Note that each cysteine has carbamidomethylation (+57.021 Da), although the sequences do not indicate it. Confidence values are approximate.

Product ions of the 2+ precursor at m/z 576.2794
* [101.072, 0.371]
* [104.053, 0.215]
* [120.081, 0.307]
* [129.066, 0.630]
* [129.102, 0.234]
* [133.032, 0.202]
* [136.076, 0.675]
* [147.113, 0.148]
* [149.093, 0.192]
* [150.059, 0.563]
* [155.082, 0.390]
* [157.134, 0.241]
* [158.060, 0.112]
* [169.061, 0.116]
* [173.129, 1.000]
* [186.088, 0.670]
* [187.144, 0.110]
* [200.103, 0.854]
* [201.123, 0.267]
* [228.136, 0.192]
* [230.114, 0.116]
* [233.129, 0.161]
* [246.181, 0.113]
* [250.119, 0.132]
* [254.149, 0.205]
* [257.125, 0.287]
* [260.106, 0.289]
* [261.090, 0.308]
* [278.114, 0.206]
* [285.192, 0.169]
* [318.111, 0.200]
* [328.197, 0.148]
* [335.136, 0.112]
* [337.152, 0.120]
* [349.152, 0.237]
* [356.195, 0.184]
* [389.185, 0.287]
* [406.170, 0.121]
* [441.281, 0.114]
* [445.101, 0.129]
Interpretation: GAAIGVANYGQM
Probability correct: 70%
Other candidates: none close
Measured neutral mass: 1150.544 Da
Fragment matches: 150.06 y1, 278.11 y2, 335.14 y3, 129.07 b2, 200.10 b3, 260.11 y2-H2O, 261.09 y2-NH3, 318.11 y3-NH3, 101.07 a2, 228.14 internal GVA, 349.15 internal ANY, 406.17 internal ANYG, 104.05 imm. M, 136.08 imm. Y

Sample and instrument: Peptides were produced with trypsin as the protease. Spectra from Q Exactive HF, fragmentation method HCD.